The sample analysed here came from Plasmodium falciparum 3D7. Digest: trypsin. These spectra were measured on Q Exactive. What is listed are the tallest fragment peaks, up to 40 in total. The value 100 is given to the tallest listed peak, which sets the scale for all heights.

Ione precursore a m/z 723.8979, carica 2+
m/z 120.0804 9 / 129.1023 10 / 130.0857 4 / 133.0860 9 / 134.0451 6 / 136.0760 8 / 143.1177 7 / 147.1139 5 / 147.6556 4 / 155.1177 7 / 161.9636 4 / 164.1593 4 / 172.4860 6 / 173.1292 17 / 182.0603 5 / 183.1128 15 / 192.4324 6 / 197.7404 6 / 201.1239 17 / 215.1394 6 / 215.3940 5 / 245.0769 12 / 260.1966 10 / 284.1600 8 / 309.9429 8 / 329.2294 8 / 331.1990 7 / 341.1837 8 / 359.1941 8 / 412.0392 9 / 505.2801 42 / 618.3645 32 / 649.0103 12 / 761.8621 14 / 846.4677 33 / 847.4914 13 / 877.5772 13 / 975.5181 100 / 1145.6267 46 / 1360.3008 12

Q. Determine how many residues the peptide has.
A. Peptide length = 13 residues.

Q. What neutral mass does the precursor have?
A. That works out to 1445.781 Da: (m/z − 1.00728) × 2.

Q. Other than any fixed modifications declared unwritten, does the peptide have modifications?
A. No, there is none to report.

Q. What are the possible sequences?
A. ISTGIEDLINMLK
Estimated probability: 99%

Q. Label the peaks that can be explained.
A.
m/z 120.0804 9 [?] / 129.1023 10 [y1-H2O] / 130.0857 4 [y1-NH3] / 133.0860 9 [?] / 134.0451 6 [?] / 136.0760 8 [?] / 143.1177 7 [?] / 147.1139 5 [y1] / 147.6556 4 [?] / 155.1177 7 [?] / 161.9636 4 [?] / 164.1593 4 [?] / 172.4860 6 [?] / 173.1292 17 [a2] / 182.0603 5 [?] / 183.1128 15 [b2-H2O] / 192.4324 6 [?] / 197.7404 6 [?] / 201.1239 17 [b2] / 215.1394 6 [?] / 215.3940 5 [?] / 245.0769 12 [int ED] / 260.1966 10 [y2] / 284.1600 8 [b3-H2O] / 309.9429 8 [?] / 329.2294 8 [?] / 331.1990 7 [a4] / 341.1837 8 [b4-H2O] / 359.1941 8 [b4] / 412.0392 9 [?] / 505.2801 42 [y4] / 618.3645 32 [y5] / 649.0103 12 [?] / 761.8621 14 [?] / 846.4677 33 [y7] / 847.4914 13 [?] / 877.5772 13 [?] / 975.5181 100 [y8] / 1145.6267 46 [y10] / 1360.3008 12 [?]

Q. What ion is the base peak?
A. You are looking at y8 at m/z 975.5181, which corresponds to the last 8 residues (EDLINMLK), charge 1+.

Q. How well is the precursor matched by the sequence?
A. +0.9 ppm, based on a calculated m/z of 723.8973.

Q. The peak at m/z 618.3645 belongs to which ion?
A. That's y5 at m/z 618.3645, in other words the last 5 residues (INMLK), charge 1+.

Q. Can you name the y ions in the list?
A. y1, y2, y4, y5, y7, y8 and y10.